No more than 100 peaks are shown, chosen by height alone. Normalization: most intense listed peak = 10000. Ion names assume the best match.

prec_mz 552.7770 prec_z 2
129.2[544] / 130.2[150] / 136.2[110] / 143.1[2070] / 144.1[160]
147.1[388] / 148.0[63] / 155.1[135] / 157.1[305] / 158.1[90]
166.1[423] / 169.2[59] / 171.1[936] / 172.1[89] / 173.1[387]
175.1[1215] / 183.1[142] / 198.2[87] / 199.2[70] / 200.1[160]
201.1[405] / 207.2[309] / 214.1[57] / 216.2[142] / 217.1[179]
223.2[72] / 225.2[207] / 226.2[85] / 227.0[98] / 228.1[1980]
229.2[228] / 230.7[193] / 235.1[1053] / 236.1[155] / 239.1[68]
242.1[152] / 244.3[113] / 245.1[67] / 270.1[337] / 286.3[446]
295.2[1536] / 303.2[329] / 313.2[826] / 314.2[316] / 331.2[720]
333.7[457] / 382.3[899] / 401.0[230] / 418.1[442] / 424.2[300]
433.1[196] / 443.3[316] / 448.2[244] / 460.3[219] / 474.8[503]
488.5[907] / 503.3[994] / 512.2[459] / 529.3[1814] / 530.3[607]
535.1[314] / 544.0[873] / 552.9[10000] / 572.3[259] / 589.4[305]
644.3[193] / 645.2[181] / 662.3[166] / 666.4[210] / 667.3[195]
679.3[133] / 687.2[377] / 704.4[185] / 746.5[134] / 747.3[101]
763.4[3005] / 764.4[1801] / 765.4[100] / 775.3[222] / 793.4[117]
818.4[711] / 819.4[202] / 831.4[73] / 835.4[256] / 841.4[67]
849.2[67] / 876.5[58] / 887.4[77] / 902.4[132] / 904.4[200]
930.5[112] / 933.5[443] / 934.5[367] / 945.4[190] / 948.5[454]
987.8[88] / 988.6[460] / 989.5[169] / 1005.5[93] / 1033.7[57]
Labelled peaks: y1 +R (175.1), y2 +R (331.2), y3 +E (460.3), y4 +E (589.4), y4^2 (295.2), y5 +D (704.4), y6 +M (835.4), y6^2 (418.1), y7 +I (948.5), y7^2 (474.8), y8 +G (1005.5), y8^2 (503.3), b2 +VG (157.1), b3 +I (270.1), y2-H2O (313.2), y3-NH3 (443.3), y4-NH3 (572.3), y5-NH3 (687.2), y6-NH3 (818.4), a2 (129.2), a3 (242.1), p-H2O^2 (544.0), y6-NH3 isotope (819.4)
Plausible peptides:
1. VGIMDEERR (99%)
PTMs: none
Calculated mass: 1103.5393 Da
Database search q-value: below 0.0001
Protein's organism: Mycolicibacterium smegmatis
Precursor neutral mass: 1103.539 Da

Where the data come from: The analysed material came from Mycolicibacterium smegmatis. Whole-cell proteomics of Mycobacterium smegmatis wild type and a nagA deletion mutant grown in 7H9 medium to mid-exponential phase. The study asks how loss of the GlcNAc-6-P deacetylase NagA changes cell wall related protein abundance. Conditions of this sample: material: whole cells; medium: Middlebrook 7H9; time: mid-exponential phase (OD600 0.8); genotype: nagA deletion mutant. Proteins were subjected to digestion with trypsin. For these measurements the instrument was Orbitrap Fusion. Fragment tolerance: 0.5 m/z.